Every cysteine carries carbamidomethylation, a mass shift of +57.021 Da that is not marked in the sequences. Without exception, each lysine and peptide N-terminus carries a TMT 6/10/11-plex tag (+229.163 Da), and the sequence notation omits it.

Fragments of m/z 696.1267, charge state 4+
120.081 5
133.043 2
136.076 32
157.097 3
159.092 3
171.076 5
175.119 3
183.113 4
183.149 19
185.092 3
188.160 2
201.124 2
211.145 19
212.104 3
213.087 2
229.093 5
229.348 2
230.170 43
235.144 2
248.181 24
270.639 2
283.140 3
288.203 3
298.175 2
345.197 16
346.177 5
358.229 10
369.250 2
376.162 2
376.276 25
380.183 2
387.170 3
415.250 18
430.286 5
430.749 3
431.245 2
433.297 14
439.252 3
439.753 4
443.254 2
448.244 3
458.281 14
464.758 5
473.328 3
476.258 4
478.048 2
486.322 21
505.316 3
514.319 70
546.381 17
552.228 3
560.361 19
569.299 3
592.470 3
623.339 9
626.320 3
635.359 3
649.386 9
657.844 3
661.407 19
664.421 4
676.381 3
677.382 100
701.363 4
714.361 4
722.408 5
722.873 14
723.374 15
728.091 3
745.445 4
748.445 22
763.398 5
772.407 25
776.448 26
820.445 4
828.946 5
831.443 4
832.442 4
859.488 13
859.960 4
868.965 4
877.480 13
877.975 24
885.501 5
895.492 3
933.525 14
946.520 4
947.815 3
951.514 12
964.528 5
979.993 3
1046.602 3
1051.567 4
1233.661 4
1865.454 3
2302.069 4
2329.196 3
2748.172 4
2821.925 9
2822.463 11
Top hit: QGVYVTSPLVNNFTM(+15.99)HSDLGK
Match probability: 0.90
PTMs: oxidation on M15
Chemical formula: C118[13C]8H199N29[15N]2O37S
Theoretical neutral mass: 2780.4573 Da
Error: +7.3 ppm
Share of listed intensity explained: 56%
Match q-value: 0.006
Protein: Vacuolar protein sorting-associated protein 37A (VPS37A, Q8NEZ2)
Location: 94-114
Species: Homo sapiens
Stretches of unproven order: T6-S7, P8-M15
Fragment matches: 120.08 -> imm. F, 136.08 -> imm. Y, 157.10 -> internal GV, 183.11 -> internal VT-H2O, 183.15 -> internal PL-CO, 185.09 -> internal SP, 201.12 -> internal VT, 211.15 -> internal PL, 229.09 -> internal NN, 230.17 -> intact tag, 298.18 -> internal SPL, 358.23 -> b1, 376.16 -> internal NNF, 376.28 -> y1, 415.25 -> b2, 433.30 -> y2, 443.25 -> y6++, 486.32 -> a3, 514.32 -> b3, 546.38 -> y3, 649.39 -> a4, 661.41 -> y4, 677.38 -> b4, 748.45 -> y5, 776.45 -> b5, 859.49 -> b6-H2O, 885.50 -> y6, 946.52 -> b7-H2O, 964.53 -> b7

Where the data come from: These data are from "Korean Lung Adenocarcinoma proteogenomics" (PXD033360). The biological source of the sample is Homo sapiens. enzyme=trypsin. These are HCD spectra acquired on Q Exactive.